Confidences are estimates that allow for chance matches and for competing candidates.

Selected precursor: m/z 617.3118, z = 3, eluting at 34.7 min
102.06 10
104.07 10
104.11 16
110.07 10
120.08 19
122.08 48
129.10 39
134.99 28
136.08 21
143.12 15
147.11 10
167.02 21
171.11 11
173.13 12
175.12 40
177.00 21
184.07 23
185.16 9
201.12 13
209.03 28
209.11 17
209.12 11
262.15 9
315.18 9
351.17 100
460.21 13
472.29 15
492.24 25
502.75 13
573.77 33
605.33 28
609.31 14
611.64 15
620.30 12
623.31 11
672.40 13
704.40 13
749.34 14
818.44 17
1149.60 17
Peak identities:
175.12: y(1)
492.24: y(4)
605.33: y(5)
704.40: y(6)
818.44: y(7)
1149.60: y(10)
351.17: b(6)(2+)
460.21: b(8)(2+)
573.77: b(10)(2+)
623.31: b(11)(2+)
611.64: prec-17(3+)
102.06: imm E
Interpretation: RRGESDMSLNVLTSER (prob. 90%)
Precursor error: +1.3 ppm
Matched intensity: 40%
Backbone bonds with an ion: 7 of 15
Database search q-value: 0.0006
Order not shown by the fragments: R1-D6, M7-S8, T13-E15

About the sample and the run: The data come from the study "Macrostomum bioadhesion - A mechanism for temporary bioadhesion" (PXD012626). Material from Macrostomum lignano was analysed. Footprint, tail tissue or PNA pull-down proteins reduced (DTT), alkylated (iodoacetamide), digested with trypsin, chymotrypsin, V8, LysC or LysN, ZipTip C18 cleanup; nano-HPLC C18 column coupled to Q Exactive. Conditions of this sample: strain: DV1. Enzyme: trypsin. Data were collected with HCD fragmentation on Q Exactive.